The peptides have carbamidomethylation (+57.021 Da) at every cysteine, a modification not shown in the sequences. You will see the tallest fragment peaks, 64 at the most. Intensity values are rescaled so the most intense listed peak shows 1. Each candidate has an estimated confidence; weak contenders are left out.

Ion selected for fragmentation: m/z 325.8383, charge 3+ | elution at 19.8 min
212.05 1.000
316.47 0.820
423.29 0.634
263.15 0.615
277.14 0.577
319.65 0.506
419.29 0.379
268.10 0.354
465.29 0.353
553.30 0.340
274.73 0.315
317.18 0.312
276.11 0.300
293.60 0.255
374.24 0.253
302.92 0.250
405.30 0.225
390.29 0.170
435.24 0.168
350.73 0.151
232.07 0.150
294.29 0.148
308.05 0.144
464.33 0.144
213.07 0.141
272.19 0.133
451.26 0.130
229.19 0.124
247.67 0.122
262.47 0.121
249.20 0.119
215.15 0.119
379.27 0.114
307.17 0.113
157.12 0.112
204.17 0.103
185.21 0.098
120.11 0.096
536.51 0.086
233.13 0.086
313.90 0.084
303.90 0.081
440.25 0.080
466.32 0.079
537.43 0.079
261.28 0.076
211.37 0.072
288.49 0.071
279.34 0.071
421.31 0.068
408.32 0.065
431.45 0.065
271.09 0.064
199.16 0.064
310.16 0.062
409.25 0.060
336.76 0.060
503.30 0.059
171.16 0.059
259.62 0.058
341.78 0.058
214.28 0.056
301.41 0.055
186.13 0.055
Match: THGSGLFTR
Certainty: very likely, 85%
Mods: none | Formula: C42H66N14O13 | Theoretical neutral mass: 974.4934 Da | Mass error: -0.3 ppm | Intensity explained: 23% | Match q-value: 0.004 | Order not shown by the fragments: T1-G5, T8-R9
Annotation: 120.11 = imm. F, 157.12 = y1-H2O, 268.10 = a3, 276.11 = y2, 277.14 = b6 2+, 350.73 = b7 2+, 423.29 = y3, 440.25 = b5, 536.51 = y4, 553.30 = b6

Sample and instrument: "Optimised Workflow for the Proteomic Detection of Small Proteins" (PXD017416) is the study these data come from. The sample was sourced from Bacillus subtilis subsp. subtilis str. 168. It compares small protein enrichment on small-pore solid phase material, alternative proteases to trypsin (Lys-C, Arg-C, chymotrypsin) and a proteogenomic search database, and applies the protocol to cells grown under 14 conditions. Sample conditions: strain: 168 trp+; material: cells; extract: trypsin digest; method: LTQ Orbitrap Elite, CID. Protease used: trypsin. Precursors were fragmented using CID. MS2 resolution: low (0.5 m/z tolerance).